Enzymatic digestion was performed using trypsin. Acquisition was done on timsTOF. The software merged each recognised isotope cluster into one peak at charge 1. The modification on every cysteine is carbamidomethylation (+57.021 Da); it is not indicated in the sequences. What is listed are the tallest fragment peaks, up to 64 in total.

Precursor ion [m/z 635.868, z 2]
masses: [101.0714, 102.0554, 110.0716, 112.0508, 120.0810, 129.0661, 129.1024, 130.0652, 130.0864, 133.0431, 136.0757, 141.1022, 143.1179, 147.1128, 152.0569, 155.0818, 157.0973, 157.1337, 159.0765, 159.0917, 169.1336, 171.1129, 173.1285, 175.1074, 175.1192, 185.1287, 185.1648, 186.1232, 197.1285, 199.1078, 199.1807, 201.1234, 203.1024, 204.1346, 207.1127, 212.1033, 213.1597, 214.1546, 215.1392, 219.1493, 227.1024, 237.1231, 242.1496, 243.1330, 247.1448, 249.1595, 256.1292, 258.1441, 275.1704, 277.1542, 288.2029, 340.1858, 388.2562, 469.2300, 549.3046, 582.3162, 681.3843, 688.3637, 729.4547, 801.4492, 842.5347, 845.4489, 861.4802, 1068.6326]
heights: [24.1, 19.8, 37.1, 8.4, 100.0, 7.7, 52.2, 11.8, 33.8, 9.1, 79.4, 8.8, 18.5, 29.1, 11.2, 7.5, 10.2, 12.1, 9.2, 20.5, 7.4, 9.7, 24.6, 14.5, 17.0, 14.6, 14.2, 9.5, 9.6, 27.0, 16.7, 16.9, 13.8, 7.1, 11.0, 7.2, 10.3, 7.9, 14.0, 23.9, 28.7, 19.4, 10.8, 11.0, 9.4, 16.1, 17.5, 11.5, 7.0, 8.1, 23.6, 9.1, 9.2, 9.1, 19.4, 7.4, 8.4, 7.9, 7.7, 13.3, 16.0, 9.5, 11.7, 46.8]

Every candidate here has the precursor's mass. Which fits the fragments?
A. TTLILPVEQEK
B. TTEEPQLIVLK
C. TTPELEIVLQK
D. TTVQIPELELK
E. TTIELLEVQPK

Chosen: C (TTPELEIVLQK). The b and y ion matches total 3 for A, 3 for B, 7 for C, 3 for D and 3 for E.

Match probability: 0.99
What each peak is: 101.0714 = immonium Q, 102.0554 = immonium E, 129.1024 = y1-H2O, 130.0864 = y1-NH3, 147.1128 = y1, 175.1074 = a2, 203.1024 = b2, 258.1441 = y2-NH3, 275.1704 = y2, 388.2562 = y3, 729.4547 = y6, 842.5347 = y7, 1068.6326 = y9